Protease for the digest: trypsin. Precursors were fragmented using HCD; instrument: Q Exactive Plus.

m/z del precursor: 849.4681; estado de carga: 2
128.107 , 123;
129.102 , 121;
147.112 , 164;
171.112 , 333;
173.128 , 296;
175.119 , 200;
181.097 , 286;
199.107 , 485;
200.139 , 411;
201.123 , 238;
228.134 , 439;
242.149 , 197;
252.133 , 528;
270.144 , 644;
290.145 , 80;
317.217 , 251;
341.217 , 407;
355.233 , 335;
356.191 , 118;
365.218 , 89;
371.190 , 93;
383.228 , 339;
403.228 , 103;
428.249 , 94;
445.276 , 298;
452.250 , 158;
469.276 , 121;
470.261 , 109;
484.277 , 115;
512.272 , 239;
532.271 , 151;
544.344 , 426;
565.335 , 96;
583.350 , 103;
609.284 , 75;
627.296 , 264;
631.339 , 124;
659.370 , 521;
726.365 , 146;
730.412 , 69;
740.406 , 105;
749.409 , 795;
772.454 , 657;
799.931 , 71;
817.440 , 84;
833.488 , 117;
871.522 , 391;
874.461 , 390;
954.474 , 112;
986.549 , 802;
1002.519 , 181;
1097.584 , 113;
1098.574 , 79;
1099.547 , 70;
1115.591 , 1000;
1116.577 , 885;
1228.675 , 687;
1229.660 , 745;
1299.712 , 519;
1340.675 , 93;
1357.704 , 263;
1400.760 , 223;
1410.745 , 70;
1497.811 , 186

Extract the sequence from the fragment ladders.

The precursor ion (m/z 849.4681, charge 2+) has a neutral mass of 1696.922 Da.

Reading the y ions from the C-terminus, with water plus a proton (19.018) as the start:
y1 147.112: +128.094 = K
y3 317.217: +170.105 = a gap, perhaps A + V, or G + L/I
y4 445.276: +128.059 = Q
y5 544.344: +99.068 = V
y6 659.370: +115.026 = D
y7 772.454: +113.084 = L/I
y8 871.522: +99.068 = V
y9 986.549: +115.027 = D
y10 1115.591: +129.042 = E
y11 1228.675: +113.084 = L/I
y12 1299.712: +71.037 = A
y13 1400.760: +101.048 = T
y14 1497.811: +97.051 = P
Gap between the last y ion and the whole peptide (MH+): 200.12 = a gap, perhaps L/I + S, or T + V

b series from the N-terminal end, starting value H+ (1.007):
b2 201.123: +200.116 = a gap, perhaps L/I + S, or T + V
b? 470.261: +269.138 = a gap that this step does not resolve

What the steps support is {200.116}PTALEDVLDVQ{170.105}K; they leave the rest open. L stands for leucine or isoleucine, which have the same mass.

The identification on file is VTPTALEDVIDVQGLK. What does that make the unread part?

VT weighs 200.116, for the gap of 200.116.
GL weighs 170.106, for the gap of 170.105.
The peptide's calculated mass is 1696.925 Da.

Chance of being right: 0.99
Fragment matches: {"129.102": "y1-H2O+", "147.112": "y1+", "171.112": "internal GL", "173.128": "a2+", "181.097": "internal TP-H2O", "199.107": "internal TP", "200.139": "internal VQ-CO", "201.123": "b2+", "228.134": "internal VQ", "252.133": "internal PTA-H2O", "270.144": "internal PTA", "317.217": "y3+", "371.190": "internal TPTA", "383.228": "internal PTAL", "428.249": "y4-NH3+", "445.276": "y4+", "452.250": "b5-H2O+", "470.261": "b5+", "512.272": "internal PTALE", "544.344": "y5+", "565.335": "b6-H2O+", "627.296": "internal PTALED", "659.370": "y6+", "740.406": "y14-H2O++", "749.409": "y14++", "772.454": "y7+", "799.931": "y15++", "871.522": "y8+", "986.549": "y9+", "1097.584": "y10-H2O+", "1098.574": "y10-NH3+", "1115.591": "y10+", "1228.675": "y11+", "1299.712": "y12+", "1400.760": "y13+", "1497.811": "y14+"}